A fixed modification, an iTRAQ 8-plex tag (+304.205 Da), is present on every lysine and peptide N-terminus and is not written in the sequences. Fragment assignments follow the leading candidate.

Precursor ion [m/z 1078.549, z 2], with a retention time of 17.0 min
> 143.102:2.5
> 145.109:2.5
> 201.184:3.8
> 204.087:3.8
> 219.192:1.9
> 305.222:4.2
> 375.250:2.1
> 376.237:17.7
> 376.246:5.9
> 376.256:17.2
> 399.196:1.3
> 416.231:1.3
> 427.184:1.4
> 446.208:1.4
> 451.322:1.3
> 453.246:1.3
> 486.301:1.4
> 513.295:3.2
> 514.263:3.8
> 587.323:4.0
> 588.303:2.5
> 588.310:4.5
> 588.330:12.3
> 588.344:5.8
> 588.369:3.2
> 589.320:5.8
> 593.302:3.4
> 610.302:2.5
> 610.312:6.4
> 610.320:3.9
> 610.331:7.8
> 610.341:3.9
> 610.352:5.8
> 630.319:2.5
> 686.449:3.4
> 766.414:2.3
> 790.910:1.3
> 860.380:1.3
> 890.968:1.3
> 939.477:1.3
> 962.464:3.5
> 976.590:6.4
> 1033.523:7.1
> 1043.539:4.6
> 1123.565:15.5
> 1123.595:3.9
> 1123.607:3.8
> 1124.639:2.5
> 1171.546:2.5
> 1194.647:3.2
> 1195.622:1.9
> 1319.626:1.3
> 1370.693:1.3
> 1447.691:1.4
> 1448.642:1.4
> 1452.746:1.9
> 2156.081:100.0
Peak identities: 416.231 (y4), 610.331 (y6 +PP), 766.414 (y8 +GV), 1123.595 (y11 +PPY), 1194.647 (y12 +A), 376.246 (b1 +A), 588.330 (b3 +PD), 1033.523 (b7), 1447.691 (b11), 399.196 (y4-NH3), 593.302 (y6-NH3)
Leading candidate: APDPYNAPPYGVPPPGSR, 90%
PTMs: only the fixed ones; Formula: C92[13C]7H146N25[15N]O28; Theoretical neutral mass: 2155.1005 Da; Share of listed intensity explained: 15%; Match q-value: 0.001

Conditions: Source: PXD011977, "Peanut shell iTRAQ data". Sample species: Arachis hypogaea. Sample conditions: run type: fraction series; material: shell; extract: high-pH reversed-phase peptide fraction; itraq channels: mixed treatment conditions. enzyme=trypsin. The experiment used TripleTOF 5600 as its mass spectrometer.